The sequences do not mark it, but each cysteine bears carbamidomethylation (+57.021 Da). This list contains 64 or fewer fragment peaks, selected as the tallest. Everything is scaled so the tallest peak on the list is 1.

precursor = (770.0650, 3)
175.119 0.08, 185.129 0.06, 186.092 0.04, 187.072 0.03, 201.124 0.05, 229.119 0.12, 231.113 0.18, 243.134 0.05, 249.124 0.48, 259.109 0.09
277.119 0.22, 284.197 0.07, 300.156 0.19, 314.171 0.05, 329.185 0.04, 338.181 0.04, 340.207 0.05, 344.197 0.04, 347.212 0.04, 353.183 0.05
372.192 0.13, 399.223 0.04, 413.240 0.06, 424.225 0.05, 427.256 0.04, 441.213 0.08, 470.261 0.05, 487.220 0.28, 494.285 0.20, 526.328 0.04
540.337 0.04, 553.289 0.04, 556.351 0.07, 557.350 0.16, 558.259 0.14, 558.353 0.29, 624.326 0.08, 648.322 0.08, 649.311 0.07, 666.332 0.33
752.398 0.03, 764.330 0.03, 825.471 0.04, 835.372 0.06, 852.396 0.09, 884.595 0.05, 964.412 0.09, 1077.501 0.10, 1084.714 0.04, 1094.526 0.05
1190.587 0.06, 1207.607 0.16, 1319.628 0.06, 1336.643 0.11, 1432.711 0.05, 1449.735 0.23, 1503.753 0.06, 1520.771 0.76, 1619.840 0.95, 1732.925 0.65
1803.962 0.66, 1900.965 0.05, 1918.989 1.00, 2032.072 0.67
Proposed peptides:
1. EFLDALVALELLEADGDRYR [confident, 99%]
PTMs: none; Error: -0.7 ppm; Explained intensity: 85%; Cleavages seen: 15 of 19; Protein's organism: Streptomyces rimosus; Measured neutral mass: 2307.173 Da; Residues whose order the peaks leave open: E1-F2, L12-E13, A14-D15, G16-D17
Fragment matches: y1 175.119, y2 338.181, y3 494.285, y5 666.332, y7 852.396, y9 1094.526, y10 1207.607, y11 1336.643, y12 1449.735, y13 1520.771, y14 1619.840, y15 1732.925, y16 1803.962, y17 1918.989, y18 2032.072, b2 277.119, y5-18 648.322, y5-17 649.311, y6-17 764.330, y7-17 835.372, y8-17 964.412, y9-17 1077.501, y10-17 1190.587, y11-17 1319.628, y12-17 1432.711, y13-17 1503.753, y17-18 1900.965, b2-18 259.109, b3-18 372.192, b4-18 487.220, b5-18 558.259, a2 249.124, AL internal 185.129, DA internal 187.072, LD-28 internal 201.124, LD internal 229.119, LE internal 243.134, ALV internal 284.197, LDA internal 300.156, ALE internal 314.171, DALV internal 399.223, LDAL internal 413.240, ALEL internal 427.256

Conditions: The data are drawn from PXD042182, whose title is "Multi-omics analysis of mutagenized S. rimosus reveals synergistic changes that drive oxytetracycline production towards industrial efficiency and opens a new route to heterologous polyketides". The sample analysed here came from Streptomyces rimosus subsp. rimosus. Sample conditions: material: cells. Proteolysis was carried out with trypsin. Instrument used: Q Exactive HF. Where isotope peaks gave a fragment's charge, it was converted to its singly charged m/z.